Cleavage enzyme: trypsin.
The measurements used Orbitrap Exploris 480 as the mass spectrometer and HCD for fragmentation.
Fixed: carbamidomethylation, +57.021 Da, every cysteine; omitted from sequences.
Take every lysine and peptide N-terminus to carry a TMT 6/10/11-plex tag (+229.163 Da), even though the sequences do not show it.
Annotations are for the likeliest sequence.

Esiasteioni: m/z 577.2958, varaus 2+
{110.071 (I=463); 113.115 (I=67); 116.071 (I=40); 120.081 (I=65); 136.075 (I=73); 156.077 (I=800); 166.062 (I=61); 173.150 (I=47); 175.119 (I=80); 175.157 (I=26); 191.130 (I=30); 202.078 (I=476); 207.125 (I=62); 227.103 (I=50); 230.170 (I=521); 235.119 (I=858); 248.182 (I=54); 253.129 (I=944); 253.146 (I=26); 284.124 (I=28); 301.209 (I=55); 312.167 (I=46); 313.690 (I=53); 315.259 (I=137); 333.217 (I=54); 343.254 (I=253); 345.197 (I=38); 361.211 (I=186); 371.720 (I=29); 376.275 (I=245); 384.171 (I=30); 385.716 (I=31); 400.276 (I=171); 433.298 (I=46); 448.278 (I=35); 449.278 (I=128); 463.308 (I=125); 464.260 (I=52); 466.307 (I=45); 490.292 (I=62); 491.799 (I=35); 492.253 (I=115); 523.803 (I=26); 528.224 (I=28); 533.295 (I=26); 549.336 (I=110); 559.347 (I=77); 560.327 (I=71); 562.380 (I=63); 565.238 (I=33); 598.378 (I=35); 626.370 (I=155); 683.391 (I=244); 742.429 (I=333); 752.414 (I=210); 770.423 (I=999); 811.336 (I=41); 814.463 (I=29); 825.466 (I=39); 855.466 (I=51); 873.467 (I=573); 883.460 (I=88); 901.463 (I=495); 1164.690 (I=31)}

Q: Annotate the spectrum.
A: 156.08 = y1+ | 253.13 = y2+ | 384.17 = y3+ | 528.22 = y5+ | 811.34 = y8+ | 343.25 = b1+ | 400.28 = b2+ | 626.37 = b4+ | 683.39 = b5+ | 770.42 = b6+ | 901.46 = b7+ | 235.12 = y2-H2O+ | 752.41 = b6-H2O+ | 883.46 = b7-H2O+ | 315.26 = a1+ | 598.38 = a4+ | 742.43 = a6+ | 873.47 = a7+ | 227.10 = PE internal | 284.12 = GPE internal | 110.07 = immonium H | 230.17 = intact tag

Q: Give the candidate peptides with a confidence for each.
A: IGPEGSMPH
Posterior probability: 0.99

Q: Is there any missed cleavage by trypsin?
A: It has none.

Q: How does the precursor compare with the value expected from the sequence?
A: The m/z calculates to 577.2973, so the error is -2.6 ppm.

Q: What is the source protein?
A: Fumarate hydratase class II (fumC, A0A411DP64, Chryseobacterium indologenes), residues 34 to 42; it is shared, with other genes numbering 1.